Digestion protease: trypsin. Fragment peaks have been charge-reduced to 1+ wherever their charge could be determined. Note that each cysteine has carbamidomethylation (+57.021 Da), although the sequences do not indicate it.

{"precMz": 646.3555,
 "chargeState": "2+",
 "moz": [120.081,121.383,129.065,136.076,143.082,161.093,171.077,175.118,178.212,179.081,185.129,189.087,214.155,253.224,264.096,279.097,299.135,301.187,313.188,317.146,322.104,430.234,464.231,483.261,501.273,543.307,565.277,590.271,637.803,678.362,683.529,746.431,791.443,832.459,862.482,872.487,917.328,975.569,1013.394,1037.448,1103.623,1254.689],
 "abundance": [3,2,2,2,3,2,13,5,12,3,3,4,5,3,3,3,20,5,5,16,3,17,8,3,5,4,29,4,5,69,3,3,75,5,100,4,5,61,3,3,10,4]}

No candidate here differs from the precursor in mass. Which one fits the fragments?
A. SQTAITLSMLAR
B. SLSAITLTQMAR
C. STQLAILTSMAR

C fits best. Number of matched b and y ions: 5 for A, 1 for B and 12 for C.

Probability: 99%
Assignments:
161.093 → a2+
171.077 → b2-H2O+
175.118 → y1+
185.129 → int. LA
189.087 → b2+
299.135 → b3-H2O+
313.188 → int. QLA
317.146 → b3+
430.234 → b4+
464.231 → y4+
483.261 → b5-H2O+
501.273 → b5+
543.307 → y10-H2O++
565.277 → y5+
678.362 → y6+
791.443 → y7+
862.482 → y8+
975.569 → y9+
1103.623 → y10+